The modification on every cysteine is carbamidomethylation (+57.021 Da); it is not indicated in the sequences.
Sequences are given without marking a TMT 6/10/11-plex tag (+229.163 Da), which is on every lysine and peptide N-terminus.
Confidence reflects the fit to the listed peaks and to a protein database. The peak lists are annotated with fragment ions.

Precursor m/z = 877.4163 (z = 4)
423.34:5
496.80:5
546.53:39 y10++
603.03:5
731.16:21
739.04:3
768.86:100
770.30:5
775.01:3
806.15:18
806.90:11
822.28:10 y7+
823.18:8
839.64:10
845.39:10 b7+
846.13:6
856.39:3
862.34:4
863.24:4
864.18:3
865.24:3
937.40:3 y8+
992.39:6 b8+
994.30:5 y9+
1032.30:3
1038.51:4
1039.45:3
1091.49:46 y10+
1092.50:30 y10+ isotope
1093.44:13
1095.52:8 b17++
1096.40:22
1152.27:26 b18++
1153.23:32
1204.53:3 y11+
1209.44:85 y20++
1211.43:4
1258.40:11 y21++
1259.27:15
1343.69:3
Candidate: SNTGGQAFPQCVFDHWQILPGDPFDNSSR (confidence 90%)
Modified residues: only the fixed ones; Precursor mass error: +1.4 ppm; Share of listed intensity explained: 47%; Cleavages seen: 9 of 28; Taxon: Homo sapiens

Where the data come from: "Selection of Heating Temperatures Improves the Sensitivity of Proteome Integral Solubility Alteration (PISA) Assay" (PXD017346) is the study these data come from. The sample under study is from Homo sapiens. Experimental condition: material: cell line lysate. Protease used: trypsin. Instrument: Orbitrap Fusion; fragmentation: CID. Fragment masses are of low resolution, good to about 0.5 m/z.